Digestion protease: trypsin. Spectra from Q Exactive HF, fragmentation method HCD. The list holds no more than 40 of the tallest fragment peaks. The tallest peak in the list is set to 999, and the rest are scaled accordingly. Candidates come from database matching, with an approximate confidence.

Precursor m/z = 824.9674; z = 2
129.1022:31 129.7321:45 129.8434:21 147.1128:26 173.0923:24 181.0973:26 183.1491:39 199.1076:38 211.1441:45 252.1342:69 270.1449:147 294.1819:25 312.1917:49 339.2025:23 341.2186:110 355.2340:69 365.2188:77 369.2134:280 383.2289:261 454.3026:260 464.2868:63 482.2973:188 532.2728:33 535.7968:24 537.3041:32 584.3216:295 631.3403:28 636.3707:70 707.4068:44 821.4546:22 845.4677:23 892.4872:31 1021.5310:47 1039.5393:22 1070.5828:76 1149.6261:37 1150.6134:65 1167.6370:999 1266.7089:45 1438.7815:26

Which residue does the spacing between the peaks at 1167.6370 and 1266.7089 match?
The spacing comes out at 99.0719. That corresponds to valine (V), residue mass 99.0684.

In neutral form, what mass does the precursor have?
M = (m/z − 1.00728) × 2 = 1647.920 Da.

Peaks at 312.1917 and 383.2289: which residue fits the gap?
Observed difference: 71.0372. Matching residue: alanine (A). Residue mass: 71.0371.

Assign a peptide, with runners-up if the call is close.
LPTAVPPQTLVANAEK (99%)

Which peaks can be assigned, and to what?
129.1022 y1-H2O | 147.1128 y1 | 173.0923 internal TA | 181.0973 internal PT-H2O | 183.1491 a2 | 199.1076 internal PT | 211.1441 b2 | 252.1342 internal PTA-H2O | 270.1449 internal PTA | 294.1819 b3-H2O | 312.1917 b3 | 355.2340 a4 | 365.2188 b4-H2O | 369.2134 internal PTAV | 383.2289 b4 | 454.3026 a5 | 464.2868 b5-H2O | 482.2973 b5 | 532.2728 y5 | 535.7968 y10++ | 537.3041 internal PPQTL | 584.3216 y11++ | 631.3403 y6 | 636.3707 internal PPQTLV | 845.4677 y8 | 1070.5828 y10 | 1149.6261 y11-H2O | 1150.6134 y11-NH3 | 1167.6370 y11 | 1266.7089 y12 | 1438.7815 y14

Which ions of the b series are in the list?
b2, b3, b4 and b5.